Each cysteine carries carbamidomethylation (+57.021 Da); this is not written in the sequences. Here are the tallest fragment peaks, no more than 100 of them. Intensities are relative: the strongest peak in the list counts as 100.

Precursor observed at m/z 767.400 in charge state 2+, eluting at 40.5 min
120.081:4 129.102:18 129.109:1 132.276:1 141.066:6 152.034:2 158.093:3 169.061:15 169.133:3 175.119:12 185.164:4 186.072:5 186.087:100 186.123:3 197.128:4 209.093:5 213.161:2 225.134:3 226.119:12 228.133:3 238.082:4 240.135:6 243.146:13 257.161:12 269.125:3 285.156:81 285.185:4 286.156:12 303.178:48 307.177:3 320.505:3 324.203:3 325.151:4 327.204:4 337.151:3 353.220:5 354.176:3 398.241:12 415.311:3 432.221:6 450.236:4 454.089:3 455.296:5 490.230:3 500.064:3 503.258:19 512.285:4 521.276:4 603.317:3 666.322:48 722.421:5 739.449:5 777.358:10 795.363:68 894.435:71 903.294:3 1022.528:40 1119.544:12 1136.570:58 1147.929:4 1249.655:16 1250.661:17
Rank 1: ANVLNKVEYAQ[Deamidated]QR (probable, 85%)
Modifications: deamidation on Q11; Formula: C66H108N20O22; Calculated monoisotopic mass: 1532.7947 Da; Protein: Transmembrane protein 9B (TMEM9B, Q9NQ34); Position in protein: 166-178; Measured neutral mass: 1532.785 Da
Peak annotations:
mz,ion
175.119,y(1)
303.178,y(2)
432.221,y(3)
503.258,y(4)
666.322,y(5)
795.363,y(6)
894.435,y(7)
1022.528,y(8)
1136.570,y(9)
1249.655,y(10)
186.087,b(2)
285.156,b(3)
398.241,b(4)
512.285,b(5)
739.449,b(7)
777.358,y(6)-H2O
1119.544,y(9)-NH3
169.061,b(2)-NH3
722.421,b(7)-NH3
158.093,a(2)
257.161,a(3)
185.164,VL-CO internal
213.161,VL internal
228.133,LN internal
243.146,NK internal
327.204,NVL internal
455.296,VLNK internal
1250.661,y(10) M+1

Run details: Taxon: Homo sapiens. Digestion enzyme: trypsin. Ions fragmented via HCD.